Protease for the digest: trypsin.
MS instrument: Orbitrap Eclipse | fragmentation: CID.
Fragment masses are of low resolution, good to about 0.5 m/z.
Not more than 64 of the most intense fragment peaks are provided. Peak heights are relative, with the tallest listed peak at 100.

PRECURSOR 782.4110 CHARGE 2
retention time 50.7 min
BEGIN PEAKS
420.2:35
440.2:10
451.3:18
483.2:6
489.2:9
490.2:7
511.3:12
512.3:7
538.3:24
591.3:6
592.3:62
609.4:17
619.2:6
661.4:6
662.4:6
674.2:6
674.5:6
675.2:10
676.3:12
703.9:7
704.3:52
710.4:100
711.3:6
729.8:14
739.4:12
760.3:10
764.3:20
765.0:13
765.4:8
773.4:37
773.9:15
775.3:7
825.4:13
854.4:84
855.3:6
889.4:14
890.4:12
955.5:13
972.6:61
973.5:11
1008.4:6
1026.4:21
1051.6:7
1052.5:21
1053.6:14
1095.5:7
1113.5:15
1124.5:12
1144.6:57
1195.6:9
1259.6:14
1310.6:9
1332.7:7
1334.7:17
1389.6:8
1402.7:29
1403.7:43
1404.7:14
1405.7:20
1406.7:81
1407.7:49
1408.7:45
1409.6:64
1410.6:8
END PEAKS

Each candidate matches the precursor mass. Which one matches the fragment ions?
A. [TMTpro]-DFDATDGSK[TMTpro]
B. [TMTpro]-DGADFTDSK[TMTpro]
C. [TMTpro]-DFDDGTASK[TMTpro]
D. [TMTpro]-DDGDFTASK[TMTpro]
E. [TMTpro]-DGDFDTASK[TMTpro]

Candidate E, [TMTpro]-DGDFDTASK[TMTpro]. Per candidate, the matched b and y ions number 8 for A, 6 for B, 10 for C, 12 for D and 14 for E.

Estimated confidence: 99%
Peak labels: b1 (420.2), y1 (451.3), y2 (538.3), y3-H2O (591.3), b3 (592.3), y3 (609.4), y4 (710.4), b4 (739.4), precursor-H2O(2+) (773.4), y5 (825.4), b5 (854.4), b5 13C (855.3), b6 or y6-NH3 (955.5), y6 (972.6), y6 13C (973.5), b7-H2O (1008.4), b7 (1026.4), b8-H2O (1095.5), b8 (1113.5), y8 (1144.6)